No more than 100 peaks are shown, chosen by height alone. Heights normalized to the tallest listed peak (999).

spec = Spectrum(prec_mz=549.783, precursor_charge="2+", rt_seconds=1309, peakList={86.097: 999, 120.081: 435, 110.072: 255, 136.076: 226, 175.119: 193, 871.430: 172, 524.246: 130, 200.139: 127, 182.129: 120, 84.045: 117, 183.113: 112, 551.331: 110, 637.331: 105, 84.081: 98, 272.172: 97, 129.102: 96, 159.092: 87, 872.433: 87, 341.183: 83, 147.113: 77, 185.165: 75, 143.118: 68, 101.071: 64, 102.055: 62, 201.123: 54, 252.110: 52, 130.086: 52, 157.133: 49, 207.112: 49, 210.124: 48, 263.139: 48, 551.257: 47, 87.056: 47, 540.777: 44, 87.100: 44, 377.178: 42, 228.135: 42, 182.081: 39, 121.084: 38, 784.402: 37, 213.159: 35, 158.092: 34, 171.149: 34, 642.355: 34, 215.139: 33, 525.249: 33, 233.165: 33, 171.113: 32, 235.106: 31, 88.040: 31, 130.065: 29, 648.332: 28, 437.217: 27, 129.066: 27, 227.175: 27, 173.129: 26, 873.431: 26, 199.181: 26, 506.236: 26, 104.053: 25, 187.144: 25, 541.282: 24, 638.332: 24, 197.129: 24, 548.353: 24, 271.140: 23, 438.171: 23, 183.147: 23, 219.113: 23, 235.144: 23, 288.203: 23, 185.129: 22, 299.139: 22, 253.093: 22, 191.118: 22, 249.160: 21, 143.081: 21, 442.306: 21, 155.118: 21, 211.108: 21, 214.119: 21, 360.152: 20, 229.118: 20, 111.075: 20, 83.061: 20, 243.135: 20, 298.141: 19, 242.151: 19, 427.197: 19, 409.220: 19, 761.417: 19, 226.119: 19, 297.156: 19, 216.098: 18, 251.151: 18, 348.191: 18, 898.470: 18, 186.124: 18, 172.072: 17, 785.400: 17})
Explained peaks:
- immonium Q-NH3, 84.045
- immonium L/I, 86.097
- immonium L/I M+1, 87.100
- immonium D, 88.040
- a1, 101.071
- immonium F, 120.081
- immonium F M+1, 121.084
- y1-NH3, 158.092
- y1, 175.119
- a2, 200.139
- internal SF-CO, 207.112
- b2-H2O, 210.124
- b2-NH3, 211.108
- b2, 228.135
- internal SF, 235.106
- b3-H2O, 297.156
- b3-NH3, 298.141
- internal SFL, 348.191
- y3-NH3, 360.152
- y3, 377.178
- y4-H2O, 506.236
- y4, 524.246
- y4 M+1, 525.249
- precursor-H2O 2+, 540.777
- precursor-H2O 2+ M+1, 541.282
- y5, 637.331
- y5 M+1, 638.332
- y6, 784.402
- y6 M+1, 785.400
- y7, 871.430
- y7 M+1, 872.433
- y7 M+2, 873.431
Proposed sequence: QVSFLFSDR (prob. 0.99)
Mods: none
Chemical formula: C50H75N13O15
Observed mass: 1097.551 Da
Peptide ends: one end was not made by the enzyme

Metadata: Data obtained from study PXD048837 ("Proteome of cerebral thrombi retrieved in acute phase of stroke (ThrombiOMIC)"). The analysed material came from Homo sapiens. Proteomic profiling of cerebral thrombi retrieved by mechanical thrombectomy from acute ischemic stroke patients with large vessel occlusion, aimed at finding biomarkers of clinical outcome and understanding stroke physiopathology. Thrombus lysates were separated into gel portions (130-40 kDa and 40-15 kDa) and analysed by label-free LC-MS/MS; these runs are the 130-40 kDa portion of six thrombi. The digestion used trypsin. The instrument was Q Exactive, and the fragmentation method was HCD.